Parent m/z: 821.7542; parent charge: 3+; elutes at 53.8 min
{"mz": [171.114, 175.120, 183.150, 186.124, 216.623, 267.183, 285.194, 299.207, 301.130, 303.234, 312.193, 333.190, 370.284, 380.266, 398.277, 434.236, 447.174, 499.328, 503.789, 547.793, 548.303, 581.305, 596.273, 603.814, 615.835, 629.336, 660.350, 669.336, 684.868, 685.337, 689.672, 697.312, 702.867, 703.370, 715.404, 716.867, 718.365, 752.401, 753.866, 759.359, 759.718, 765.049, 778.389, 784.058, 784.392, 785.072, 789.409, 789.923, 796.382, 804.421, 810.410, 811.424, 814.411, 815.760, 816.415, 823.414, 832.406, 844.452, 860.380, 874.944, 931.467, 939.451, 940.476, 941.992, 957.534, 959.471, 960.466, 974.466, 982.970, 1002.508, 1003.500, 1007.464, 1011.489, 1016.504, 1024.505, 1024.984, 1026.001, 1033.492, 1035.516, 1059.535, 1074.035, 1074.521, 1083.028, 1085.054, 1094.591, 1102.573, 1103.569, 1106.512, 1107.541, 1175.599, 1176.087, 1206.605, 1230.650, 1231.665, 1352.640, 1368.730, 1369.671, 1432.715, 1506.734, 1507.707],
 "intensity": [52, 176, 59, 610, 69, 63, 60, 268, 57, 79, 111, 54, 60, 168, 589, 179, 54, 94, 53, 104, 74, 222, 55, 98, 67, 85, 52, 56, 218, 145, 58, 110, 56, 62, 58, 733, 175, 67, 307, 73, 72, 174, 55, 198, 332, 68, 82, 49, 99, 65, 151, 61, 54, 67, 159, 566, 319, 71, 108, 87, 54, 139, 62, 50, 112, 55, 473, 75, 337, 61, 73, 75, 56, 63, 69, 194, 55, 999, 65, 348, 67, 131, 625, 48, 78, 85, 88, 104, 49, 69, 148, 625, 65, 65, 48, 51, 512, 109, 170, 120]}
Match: IGKVTSEELHYFVQNHFTSAR
Confidence: high, 99%
Modified residues: none
Formula: C111H167N31O33
Monoisotopic mass: 2462.2343 Da
Precursor error: +2.6 ppm
Matched intensity: 69%
Bond coverage: 19 of 20
Fragment matches: 1033.492 y17^2+; 1083.028 y18^2+; 1206.605 y10; 186.124 int(GK); 398.277 b4; 1369.671 y11; 960.466 y8; 1059.535 y9; 982.970 y16^2+; 784.392 y20^3+ M+1; 832.406 y7; 753.866 y12^2+; 299.207 b3; 581.305 y5; 784.058 y20^3+; 1024.984 y17-17^2+; 434.236 y4; 175.120 y1; 718.365 y6; 765.049 y19^3+; 1506.734 y12; 380.266 b4-18; 816.415 b14^2+; 810.410 y13^2+; 685.337 y11^2+; 939.451 y15^2+; 1074.521 y18-17^2+; 957.534 b9; 547.793 b10^2+; 603.814 y10^2+; 499.328 b5; 874.944 y14^2+; 629.336 b11^2+; 1094.591 b10; 974.466 y16-17^2+; 844.452 b8; 1024.505 y17-18^2+; 1175.599 y20^2+; 752.401 b13^2+; 1074.035 y18-18^2+; 815.760 prec-18^3+; 703.370 b12^2+ M+1; 370.284 a4; 285.194 int(GKV); 715.404 b7; 301.130 int(HY); 702.867 b12^2+; 814.411 y7-18; 447.174 int(TSEE); 333.190 y3; 171.114 b2; 941.992 b16^2+; 1352.640 y11-17

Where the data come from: The sample under study is from Homo sapiens. Sample details: strain: U2OS; material: cells (histone gel bands from total extract). The protease used was trypsin. Instrument: Q Exactive HF; fragmentation: HCD.